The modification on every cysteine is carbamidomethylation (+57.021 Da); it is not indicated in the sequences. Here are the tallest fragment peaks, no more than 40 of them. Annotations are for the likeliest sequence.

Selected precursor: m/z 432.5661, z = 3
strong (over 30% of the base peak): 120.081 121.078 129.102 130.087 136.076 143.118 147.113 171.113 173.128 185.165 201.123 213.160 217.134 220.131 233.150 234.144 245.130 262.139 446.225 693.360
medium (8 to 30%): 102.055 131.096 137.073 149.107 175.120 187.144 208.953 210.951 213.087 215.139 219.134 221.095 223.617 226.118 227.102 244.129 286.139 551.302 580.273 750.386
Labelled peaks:
102.055 → Imm-E
129.102 → y1-H2O
130.087 → y1-NH3
147.113 → y1
223.617 → y4 2+
234.144 → y2
446.225 → y4
Top hit: GKLPEPEVPDSK
Match confidence: highly likely
Also possible: none close
Calculated monoisotopic mass: 1294.6769 Da; Precursor mass error: -0.3 ppm; Intensity explained: 21%; Source protein: Uncharacterized protein (LOC112291540, A9TKY9); Protein's organism: Physcomitrium patens; Measured neutral mass: 1294.676 Da; Residues whose order the peaks leave open: G1-V8, P9-D10

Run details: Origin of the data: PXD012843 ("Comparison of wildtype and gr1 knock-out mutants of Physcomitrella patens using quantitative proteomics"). Biological source: Physcomitrium patens. Sample details: material: protonema; treatment: low light; mixed genotypes: wild type background (plastid roGFP2 sensor line) and gr1 knockout. The sample was digested using trypsin. Spectra were recorded on Q Exactive using HCD fragmentation.